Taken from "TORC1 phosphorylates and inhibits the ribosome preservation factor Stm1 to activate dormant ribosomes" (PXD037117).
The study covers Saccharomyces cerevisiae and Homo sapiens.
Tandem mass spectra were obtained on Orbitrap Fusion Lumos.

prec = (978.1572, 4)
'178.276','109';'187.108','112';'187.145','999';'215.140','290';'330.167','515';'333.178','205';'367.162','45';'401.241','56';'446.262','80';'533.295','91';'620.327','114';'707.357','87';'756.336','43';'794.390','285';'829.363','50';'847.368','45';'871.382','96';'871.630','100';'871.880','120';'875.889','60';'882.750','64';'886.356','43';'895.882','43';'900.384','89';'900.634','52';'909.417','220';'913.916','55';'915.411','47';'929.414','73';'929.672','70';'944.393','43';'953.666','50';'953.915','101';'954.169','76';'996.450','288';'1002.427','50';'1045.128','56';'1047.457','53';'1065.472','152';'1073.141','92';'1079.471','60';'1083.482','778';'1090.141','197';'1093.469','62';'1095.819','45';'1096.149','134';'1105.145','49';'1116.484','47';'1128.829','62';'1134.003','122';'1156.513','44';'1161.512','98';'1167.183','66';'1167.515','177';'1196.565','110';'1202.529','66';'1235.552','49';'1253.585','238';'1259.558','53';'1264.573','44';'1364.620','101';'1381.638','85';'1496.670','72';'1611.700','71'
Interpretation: TLDVS(ph)T(ph)DEEDKIHHSSESKDDQGLSSDSSSSLGEK
Confidence: unlikely, 35%
Competing matches: TLDVS(ph)TDEEDKIHHS(ph)SESKDDQGLSSDSSSSLGEK, unlikely, 10%; TLDVSTDEEDKIHHS(ph)S(ph)ESKDDQGLSSDSSSSLGEK, unlikely, 10%; TLDVS(ph)TDEEDKIHHSS(ph)ESKDDQGLSSDSSSSLGEK, unlikely, 10%; anything else, unlikely, 35%
The fragments leave the site open.
Observed mass: 3908.600 Da
Marked peaks (first sequence):
- a2, 187.145
- b2, 215.140
- b3, 330.167
- y3, 333.178
- y4, 446.262
- y5, 533.295
- y6, 620.327
- y7, 707.357
- y22+++, 756.336
- y8, 794.390
- b22+++, 886.356
- y9, 909.417
- y18++, 913.916
- p-H3PO4++++, 953.666
- p-H3PO4++++ isotope, 953.915
- p-H3PO4++++ 2nd isotope, 954.169
- y10, 996.450
- y29+++, 1045.128
- y21++, 1065.472
- y11, 1083.482
- y22++, 1134.003
- y12, 1196.565
- y23++, 1202.529
- y13, 1253.585
- y14-NH3, 1364.620
- y14, 1381.638
- y15, 1496.670
- y16, 1611.700